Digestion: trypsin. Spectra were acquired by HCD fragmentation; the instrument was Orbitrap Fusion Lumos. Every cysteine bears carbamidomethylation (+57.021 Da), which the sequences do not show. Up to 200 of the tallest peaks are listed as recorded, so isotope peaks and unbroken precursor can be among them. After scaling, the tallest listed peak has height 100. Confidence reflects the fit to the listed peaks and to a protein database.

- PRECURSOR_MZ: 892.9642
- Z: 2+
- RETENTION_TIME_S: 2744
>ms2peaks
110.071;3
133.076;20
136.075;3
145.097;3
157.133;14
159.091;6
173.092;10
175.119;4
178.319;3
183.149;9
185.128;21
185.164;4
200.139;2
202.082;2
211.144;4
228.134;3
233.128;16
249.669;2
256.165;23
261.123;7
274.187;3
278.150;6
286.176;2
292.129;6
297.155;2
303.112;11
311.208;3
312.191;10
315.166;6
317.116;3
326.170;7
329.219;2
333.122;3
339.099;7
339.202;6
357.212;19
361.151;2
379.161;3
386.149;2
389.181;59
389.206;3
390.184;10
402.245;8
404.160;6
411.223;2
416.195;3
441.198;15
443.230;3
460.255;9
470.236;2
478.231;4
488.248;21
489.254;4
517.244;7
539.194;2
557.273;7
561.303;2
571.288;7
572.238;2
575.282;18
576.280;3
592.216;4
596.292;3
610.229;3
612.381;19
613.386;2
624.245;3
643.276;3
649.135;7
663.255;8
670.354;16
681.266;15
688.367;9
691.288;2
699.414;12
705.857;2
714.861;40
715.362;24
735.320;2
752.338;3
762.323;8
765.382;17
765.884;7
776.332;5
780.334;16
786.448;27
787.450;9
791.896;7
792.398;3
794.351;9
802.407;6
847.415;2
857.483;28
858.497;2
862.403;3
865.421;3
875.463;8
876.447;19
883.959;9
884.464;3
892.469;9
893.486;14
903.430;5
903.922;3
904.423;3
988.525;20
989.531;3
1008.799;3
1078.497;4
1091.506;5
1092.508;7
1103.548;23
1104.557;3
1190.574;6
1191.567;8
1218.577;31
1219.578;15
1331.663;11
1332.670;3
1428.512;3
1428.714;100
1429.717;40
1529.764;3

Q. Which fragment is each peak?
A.
  175.119 y1
  274.187 y2
  402.245 y3
  612.381 y5
  699.414 y6
  786.448 y7
  857.483 y8
  988.525 y9
  1103.548 y10
  1218.577 y11
  1331.663 y12
  1428.714 y13
  714.861 y13++
  1529.764 y14
  765.382 y14++
  185.128 b2
  256.165 b3
  357.212 b4
  705.857 y13-H2O++
  791.896 y15-H2O++
  339.202 b4-H2O
  157.133 a2
  329.219 a4
  883.959 precursor-H2O++
  145.097 internal-AT-CO
  173.092 internal-AT
  183.149 internal-PL-CO
  200.139 internal-QV-CO
  211.144 internal-PL
  228.134 internal-QV
  286.176 internal-LAT
  312.191 internal-TPL
  326.170 internal-PLD
  441.198 internal-PLDD
  572.238 internal-PLDDM
  643.276 internal-PLDDMA
  613.386 y5 isotope
  715.362 y13++ isotope
  765.884 y14++ isotope
  787.450 y7 isotope
  792.398 y15-H2O++ isotope
  884.464 precursor-H2O++ isotope
  989.531 y9 isotope
  1104.557 y10 isotope
  1219.578 y11 isotope
  1332.670 y12 isotope
  1429.717 y13 isotope

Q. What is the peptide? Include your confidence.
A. ALATPLDDMASSPIQVR
Match confidence: 99%

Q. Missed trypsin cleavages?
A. It has none.

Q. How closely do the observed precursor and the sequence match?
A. Theoretical m/z 892.9642; mass error 0.0 ppm.

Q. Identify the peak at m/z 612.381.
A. The peak at m/z 612.381 is the ion y5, which here means the last 5 residues (PIQVR), charge 1+.